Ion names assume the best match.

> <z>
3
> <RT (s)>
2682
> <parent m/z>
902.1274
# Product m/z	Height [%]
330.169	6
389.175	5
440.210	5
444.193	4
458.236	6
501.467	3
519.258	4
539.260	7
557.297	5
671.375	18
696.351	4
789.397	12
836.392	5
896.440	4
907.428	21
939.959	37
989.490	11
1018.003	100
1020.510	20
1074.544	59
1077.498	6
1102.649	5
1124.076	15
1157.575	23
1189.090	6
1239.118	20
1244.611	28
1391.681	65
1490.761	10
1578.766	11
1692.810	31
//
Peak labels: TEV internal at 330.169 | b4-H2O at 440.210 | y4 at 519.258 | b5 at 557.297 | y11++ at 696.351 | y13++ at 789.397 | y6 at 836.392 | y15++ at 896.440 | y7 at 907.428 | y16++ at 939.959 | y17++ at 989.490 | y18++ at 1018.003 | y8 at 1020.510 | y19++ at 1074.544 | y20++ at 1124.076 | y9 at 1157.575 | y22++ at 1239.118 | y10 at 1244.611 | y11 at 1391.681 | y12 at 1490.761 | y14 at 1692.810
Candidates: {"LNTEVLGVSVDSVFSHLAW(diox)VQTDR": "85%"}
Modified residues: dioxidation on W19 | Chemical formula: C119H186N32O40 | Calculated monoisotopic mass: 2703.3504 Da | Error: +3.7 ppm | Share of listed intensity explained: 87% | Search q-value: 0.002

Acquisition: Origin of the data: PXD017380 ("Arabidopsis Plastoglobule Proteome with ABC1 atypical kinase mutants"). The material is from Arabidopsis thaliana. Sample conditions: strain: Col-0; time: 2.5 weeks growth; medium: soil, 16 hour photoperiod. Protease: trypsin. The experiment used Q Exactive as its mass spectrometer.